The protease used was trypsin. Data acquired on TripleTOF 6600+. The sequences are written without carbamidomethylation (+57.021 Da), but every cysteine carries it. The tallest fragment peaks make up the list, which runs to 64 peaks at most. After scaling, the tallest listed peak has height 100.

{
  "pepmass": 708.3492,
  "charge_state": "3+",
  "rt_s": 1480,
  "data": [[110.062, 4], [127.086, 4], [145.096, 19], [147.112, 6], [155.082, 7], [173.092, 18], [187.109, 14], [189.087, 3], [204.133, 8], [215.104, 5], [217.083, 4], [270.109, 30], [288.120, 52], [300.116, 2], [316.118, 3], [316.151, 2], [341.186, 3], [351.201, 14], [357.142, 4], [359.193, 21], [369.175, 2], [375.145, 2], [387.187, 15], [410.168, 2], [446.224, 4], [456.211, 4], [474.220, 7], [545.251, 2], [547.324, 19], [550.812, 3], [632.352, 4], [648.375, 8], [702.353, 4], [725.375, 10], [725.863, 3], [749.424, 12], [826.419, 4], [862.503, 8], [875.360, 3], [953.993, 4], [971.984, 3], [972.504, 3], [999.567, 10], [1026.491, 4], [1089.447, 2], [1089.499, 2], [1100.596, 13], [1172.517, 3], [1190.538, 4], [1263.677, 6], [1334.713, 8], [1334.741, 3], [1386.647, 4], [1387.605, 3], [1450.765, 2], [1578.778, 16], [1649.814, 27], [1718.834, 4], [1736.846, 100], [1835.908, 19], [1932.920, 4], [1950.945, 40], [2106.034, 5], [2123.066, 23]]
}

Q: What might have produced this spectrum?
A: ATDVSAEDAYTHLTTPVFGK
P(correct): 99%

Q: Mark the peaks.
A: 147.112 y1+ +K | 204.133 y2+ +G | 351.201 y3+ +F | 547.324 y5+ +PV | 648.375 y6+ +T | 749.424 y7+ +T | 862.503 y8+ +L | 999.567 y9+ +H | 1100.596 y10+ +T | 550.812 y10++ | 1263.677 y11+ +Y | 632.352 y11++ | 1334.713 y12+ +A | 725.375 y13++ +D | 1578.778 y14+ +E | 1649.814 y15+ +A | 1736.846 y16+ +S | 1835.908 y17+ +V | 1950.945 y18+ +D | 1026.491 y19++ +T | 173.092 b2+ +AT | 288.120 b3+ +D | 387.187 b4+ +V | 474.220 b5+ +S | 545.251 b6+ +A | 187.109 y2-NH3+ | 1718.834 y16-H2O+ | 1932.920 y18-H2O+ | 155.082 b2-H2O+ | 270.109 b3-H2O+ | 369.175 b4-H2O+ | 456.211 b5-H2O+ | 145.096 a2+ | 359.193 a4+ | 446.224 a5+ | 702.353 parent-H2O+++ | 189.087 TD-CO internal | 215.104 DV internal | 217.083 TD internal | 316.151 TDV internal

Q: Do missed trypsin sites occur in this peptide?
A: None were missed.